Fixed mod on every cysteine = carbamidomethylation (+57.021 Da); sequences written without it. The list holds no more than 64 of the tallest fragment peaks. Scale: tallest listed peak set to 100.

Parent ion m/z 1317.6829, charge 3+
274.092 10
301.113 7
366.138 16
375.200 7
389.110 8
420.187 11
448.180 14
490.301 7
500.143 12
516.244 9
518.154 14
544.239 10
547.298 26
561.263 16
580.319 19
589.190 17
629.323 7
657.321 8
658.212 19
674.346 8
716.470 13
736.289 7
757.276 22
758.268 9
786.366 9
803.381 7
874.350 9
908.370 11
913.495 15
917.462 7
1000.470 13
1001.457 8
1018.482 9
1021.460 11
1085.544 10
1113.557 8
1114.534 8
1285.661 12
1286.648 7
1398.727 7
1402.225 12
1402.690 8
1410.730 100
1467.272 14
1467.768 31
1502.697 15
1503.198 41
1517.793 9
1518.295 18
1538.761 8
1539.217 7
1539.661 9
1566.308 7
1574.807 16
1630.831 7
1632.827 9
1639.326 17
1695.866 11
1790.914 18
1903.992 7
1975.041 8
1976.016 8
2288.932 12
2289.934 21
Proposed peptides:
  ADNFLLENTLPAQSTFTLAISAYALSLGDKTHPQFR	90%
Modifications: none
Molecular formula: C179H276N46O55
Calculated monoisotopic mass: 3950.0214 Da
Precursor error: +1.4 ppm
Intensity explained: 59%
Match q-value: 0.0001
Observed mass: 3950.027 Da
Residues whose order the peaks leave open: A1-N3, P11-L18, S21-A22, Y23-A24, S26-L27, G28-D29, K30-H32, P33-R36
What each peak is: 1410.730 -> y26++; 1467.768 -> y27++ isotope; 547.298 -> y4+; 1790.914 -> y16+; 1518.295 -> y28++ isotope; 1639.326 -> y30++; 561.263 -> b5+; 1574.807 -> y29++; 913.495 -> y7+; 448.180 -> b4+; 1467.272 -> y27++; 1000.470 -> b9-H2O+; 1285.661 -> y11+; 1402.225 -> y26-NH3++; 420.187 -> a4+; 1695.866 -> y31++; 1085.544 -> y9+; 544.239 -> b5-NH3+; 1018.482 -> b9+; 786.366 -> b7-NH3+; 1517.793 -> y28++; 1632.827 -> y14+; 1975.041 -> y18+; 1001.457 -> b9-NH3+; 674.346 -> b6+; 1113.557 -> b10-H2O+; 1114.534 -> b10-NH3+; 1976.016 -> p++; 657.321 -> b6-NH3+; 1566.308 -> y29-NH3++; 803.381 -> b7+; 1903.992 -> y17+; 375.200 -> int. NFL; 1630.831 -> y30-NH3++; 301.113 -> b3+; 1398.727 -> y12+

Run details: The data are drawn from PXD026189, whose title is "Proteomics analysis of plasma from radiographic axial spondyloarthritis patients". The biological source of the sample is Homo sapiens. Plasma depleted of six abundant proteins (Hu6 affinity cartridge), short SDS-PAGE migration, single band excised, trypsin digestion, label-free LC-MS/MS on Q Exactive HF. Conditions of this sample: material: depleted plasma; treatment: adalimumab; clinical group: axial spondyloarthritis, non-responder. Digestion of the proteins employed trypsin. Spectrometer: Q Exactive HF.